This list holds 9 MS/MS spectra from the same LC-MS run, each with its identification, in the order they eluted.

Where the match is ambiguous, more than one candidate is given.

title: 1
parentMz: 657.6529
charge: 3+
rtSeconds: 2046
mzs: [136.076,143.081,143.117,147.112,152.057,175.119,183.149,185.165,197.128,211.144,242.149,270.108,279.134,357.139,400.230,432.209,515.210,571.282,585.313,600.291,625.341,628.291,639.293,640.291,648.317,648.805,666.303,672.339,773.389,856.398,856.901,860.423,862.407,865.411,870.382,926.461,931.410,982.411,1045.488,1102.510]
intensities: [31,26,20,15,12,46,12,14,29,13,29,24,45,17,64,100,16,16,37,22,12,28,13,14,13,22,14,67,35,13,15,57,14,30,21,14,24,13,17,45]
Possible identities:
* AAVPGN(deam)SSALGGQSTSGQPQR (confidence 0.90)
Annotation:
* 143.081 = b2
* 175.119 = y1
* 197.128 = int. VP
* 242.149 = b3
* 270.108 = int. PGN(deam)
* 357.139 = int. PGN(deam)S
* 400.230 = y3
* 515.210 = int. PGN(deam)SSA
* 585.313 = y5
* 672.339 = y6
* 773.389 = y7
* 856.398 = y18-18^2
* 856.901 = y18-17^2
* 860.423 = y8
* 865.411 = y18^2
* 926.461 = b11
* 1045.488 = y10
* 1102.510 = y11

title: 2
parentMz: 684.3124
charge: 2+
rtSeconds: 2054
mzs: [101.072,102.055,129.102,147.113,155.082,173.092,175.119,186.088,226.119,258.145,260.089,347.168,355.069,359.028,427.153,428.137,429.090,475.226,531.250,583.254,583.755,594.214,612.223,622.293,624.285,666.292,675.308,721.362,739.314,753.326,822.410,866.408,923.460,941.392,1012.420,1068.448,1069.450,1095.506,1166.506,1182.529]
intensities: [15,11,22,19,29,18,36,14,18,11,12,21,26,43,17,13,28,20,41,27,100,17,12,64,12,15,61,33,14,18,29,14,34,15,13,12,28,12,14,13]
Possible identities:
* QGSGN(deam)TTVFQGN(deam)R (confidence 0.95)
Annotation:
* 101.072 = a1
* 175.119 = y1
* 186.088 = b2
* 260.089 = int. SGN(deam)
* 347.168 = y3
* 427.153 = b5-18
* 428.137 = b5-17
* 475.226 = y4
* 583.254 = y11-17^2
* 622.293 = y5
* 675.308 = p-18^2
* 721.362 = y6
* 822.410 = y7
* 923.460 = y8
* 1095.506 = y10
* 1182.529 = y11

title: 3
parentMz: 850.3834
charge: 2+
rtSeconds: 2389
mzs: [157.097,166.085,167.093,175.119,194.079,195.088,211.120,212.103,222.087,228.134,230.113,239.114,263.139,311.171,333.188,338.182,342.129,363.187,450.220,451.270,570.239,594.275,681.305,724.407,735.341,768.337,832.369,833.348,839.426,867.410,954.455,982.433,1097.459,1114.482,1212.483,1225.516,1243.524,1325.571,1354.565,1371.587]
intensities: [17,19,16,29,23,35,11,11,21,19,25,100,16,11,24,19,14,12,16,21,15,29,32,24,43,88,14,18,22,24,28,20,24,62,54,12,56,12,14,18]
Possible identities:
* VGATQEC[+58.0055]NDSSVLYR (confidence 0.90)
Annotation:
* 157.097 = b2
* 175.119 = y1
* 212.103 = int. GAT-18
* 228.134 = b3
* 230.113 = int. GAT
* 311.171 = b4-18
* 338.182 = y2
* 451.270 = y3
* 839.426 = y7
* 1097.459 = y9-17
* 1114.482 = y9
* 1225.516 = y10-18
* 1243.524 = y10
* 1354.565 = y11-17
* 1371.587 = y11

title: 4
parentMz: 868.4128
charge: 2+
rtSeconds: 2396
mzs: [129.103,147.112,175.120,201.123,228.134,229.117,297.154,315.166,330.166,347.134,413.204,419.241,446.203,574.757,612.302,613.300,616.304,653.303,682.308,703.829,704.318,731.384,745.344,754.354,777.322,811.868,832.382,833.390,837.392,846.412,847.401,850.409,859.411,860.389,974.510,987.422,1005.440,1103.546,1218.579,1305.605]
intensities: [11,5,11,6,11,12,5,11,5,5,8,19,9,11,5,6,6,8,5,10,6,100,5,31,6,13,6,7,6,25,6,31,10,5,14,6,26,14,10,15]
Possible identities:
* IN(deam)TTSDEKDPTNPFR (confidence 0.99)
Annotation:
* 175.120 = y1
* 201.123 = a2
* 229.117 = b2
* 330.166 = b3
* 413.204 = b4-18
* 419.241 = y3
* 653.303 = y11^2
* 703.829 = y12^2
* 731.384 = y6
* 745.344 = y13-18^2
* 754.354 = y13^2
* 811.868 = y14^2
* 846.412 = y7
* 859.411 = p-18^2
* 974.510 = y8
* 987.422 = b9-18
* 1005.440 = b9
* 1103.546 = y9
* 1218.579 = y10
* 1305.605 = y11

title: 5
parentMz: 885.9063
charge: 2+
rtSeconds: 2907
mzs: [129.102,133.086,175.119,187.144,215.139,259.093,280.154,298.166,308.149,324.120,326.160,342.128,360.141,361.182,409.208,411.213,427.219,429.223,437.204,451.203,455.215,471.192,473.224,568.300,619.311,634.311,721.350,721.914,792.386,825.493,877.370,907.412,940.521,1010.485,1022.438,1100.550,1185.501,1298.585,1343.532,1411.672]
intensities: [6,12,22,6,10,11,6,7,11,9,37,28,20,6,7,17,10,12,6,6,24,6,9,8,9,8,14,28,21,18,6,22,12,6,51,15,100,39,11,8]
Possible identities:
* EETLLYDN(deam)ASSSVADR (confidence 0.99)
Annotation:
* 175.119 = y1
* 187.144 = int. TL-28
* 215.139 = int. TL
* 259.093 = b2
* 342.128 = b3-18
* 360.141 = b3
* 361.182 = y3
* 455.215 = b4-18
* 473.224 = b4
* 568.300 = b5-18
* 634.311 = y6
* 721.350 = y7
* 792.386 = y8
* 907.412 = y9
* 1022.438 = y10
* 1185.501 = y11
* 1298.585 = y12
* 1411.672 = y13

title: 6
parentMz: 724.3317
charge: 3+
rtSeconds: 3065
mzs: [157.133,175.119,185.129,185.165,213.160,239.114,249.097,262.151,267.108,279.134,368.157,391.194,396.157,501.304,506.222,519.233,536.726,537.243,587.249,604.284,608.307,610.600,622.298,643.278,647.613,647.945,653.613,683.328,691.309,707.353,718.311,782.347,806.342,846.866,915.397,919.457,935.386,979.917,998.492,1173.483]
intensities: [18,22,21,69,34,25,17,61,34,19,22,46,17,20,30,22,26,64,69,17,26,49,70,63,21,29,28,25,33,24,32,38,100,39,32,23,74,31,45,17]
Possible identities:
* VLEHEKFDTHEYHN(deam)ESR (confidence 0.99)
Annotation:
* 175.119 = y1
* 185.165 = a2
* 213.160 = b2
* 239.114 = int. TH
* 249.097 = int. EH-18
* 262.151 = y2
* 267.108 = int. EH
* 368.157 = int. THE
* 391.194 = y3
* 506.222 = y4
* 536.726 = y8^2
* 587.249 = y9^2
* 608.307 = b5
* 610.600 = y14^3
* 643.278 = y5
* 653.613 = y15^3
* 683.328 = b11^2
* 691.309 = y16^3
* 782.347 = y12^2
* 806.342 = y6
* 846.866 = y13^2
* 915.397 = y14^2
* 935.386 = y7
* 979.917 = y15^2
* 998.492 = b8
* 1173.483 = y9

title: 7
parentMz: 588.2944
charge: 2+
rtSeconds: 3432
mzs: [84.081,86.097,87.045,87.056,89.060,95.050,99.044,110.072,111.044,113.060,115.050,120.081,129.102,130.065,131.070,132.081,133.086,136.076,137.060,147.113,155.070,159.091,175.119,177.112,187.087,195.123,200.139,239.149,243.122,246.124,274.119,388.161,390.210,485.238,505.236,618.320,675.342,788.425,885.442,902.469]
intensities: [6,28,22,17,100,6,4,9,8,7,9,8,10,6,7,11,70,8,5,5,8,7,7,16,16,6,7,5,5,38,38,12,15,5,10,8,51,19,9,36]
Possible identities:
* SWNLGLN(deam)NTR (confidence 0.98)
Annotation:
* 86.097 = imm L/I
* 87.056 = imm N
* 159.091 = imm W
* 175.119 = y1
* 246.124 = a2
* 274.119 = b2
* 388.161 = b3
* 390.210 = y3
* 505.236 = y4
* 618.320 = y5
* 675.342 = y6
* 788.425 = y7
* 885.442 = y8-17
* 902.469 = y8

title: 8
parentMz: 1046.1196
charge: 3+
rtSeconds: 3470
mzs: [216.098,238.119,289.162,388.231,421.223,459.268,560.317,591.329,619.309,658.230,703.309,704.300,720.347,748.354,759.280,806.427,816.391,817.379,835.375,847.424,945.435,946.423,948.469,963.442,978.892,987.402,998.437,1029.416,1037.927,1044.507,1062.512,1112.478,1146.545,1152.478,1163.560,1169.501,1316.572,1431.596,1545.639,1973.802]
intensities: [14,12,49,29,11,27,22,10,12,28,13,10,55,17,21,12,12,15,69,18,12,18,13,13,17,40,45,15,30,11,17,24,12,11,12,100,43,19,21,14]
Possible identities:
* NTPSASYLEVTPDSENDFGNYNC[+58.0055]TAVNR (confidence 0.90)
Annotation:
* 216.098 = b2
* 289.162 = y2
* 388.231 = y3
* 459.268 = y4
* 560.317 = y5
* 619.309 = int. PSASYL
* 658.230 = int. PDSEND
* 703.309 = b7-18
* 816.391 = b8-18
* 817.379 = b8-17
* 835.375 = y7
* 945.435 = b9-18
* 946.423 = b9-17
* 963.442 = b9
* 978.892 = y17-17^2
* 987.402 = y17^2
* 998.437 = y8
* 1029.416 = y18-17^2
* 1037.927 = y18^2
* 1044.507 = b10-18
* 1062.512 = b10
* 1112.478 = y9
* 1152.478 = y10-17
* 1163.560 = b11
* 1169.501 = y10
* 1316.572 = y11
* 1431.596 = y12
* 1545.639 = y13
* 1973.802 = y17

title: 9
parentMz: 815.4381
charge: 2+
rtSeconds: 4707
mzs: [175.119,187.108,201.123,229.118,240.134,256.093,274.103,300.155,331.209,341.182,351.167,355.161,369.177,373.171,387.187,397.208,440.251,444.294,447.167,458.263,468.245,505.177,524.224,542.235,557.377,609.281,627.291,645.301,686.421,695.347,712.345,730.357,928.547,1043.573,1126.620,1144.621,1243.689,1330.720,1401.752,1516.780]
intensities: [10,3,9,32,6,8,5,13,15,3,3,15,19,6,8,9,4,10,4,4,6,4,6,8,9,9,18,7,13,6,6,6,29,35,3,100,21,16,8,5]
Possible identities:
* IN(deam)ASVTDIEEIIGVR (confidence 0.99)
Annotation:
* 175.119 = y1
* 187.108 = int. SV
* 201.123 = a2
* 229.118 = b2
* 256.093 = int. N(deam)AS-18
* 274.103 = int. N(deam)AS
* 300.155 = b3
* 331.209 = y3
* 369.177 = b4-18
* 373.171 = int. N(deam)ASV
* 387.187 = b4
* 444.294 = y4
* 468.245 = b5-18
* 557.377 = y5
* 686.421 = y6
* 928.547 = y8
* 1043.573 = y9
* 1126.620 = y10-18
* 1144.621 = y10
* 1243.689 = y11
* 1330.720 = y12
* 1401.752 = y13
* 1516.780 = y14

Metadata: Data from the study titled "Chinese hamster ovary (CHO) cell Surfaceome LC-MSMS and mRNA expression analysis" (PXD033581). This one is from Cricetulus griseus. The study characterises the cell surface proteome (surfaceome) of Chinese hamster ovary (CHO) production cells by cell surface capture of N-glycoproteins, combined with mRNA expression data, to find growth and survival signaling receptors and ligands. It is a descriptive inventory without experimental groups. The sample: strain: CHO cells; material: cells; extract: cell surface capture N-glycopeptides (biotin hydrazide, streptavidin, PNGaseF release). Proteolysis: trypsin. The spectra were recorded on Q Exactive HF-X.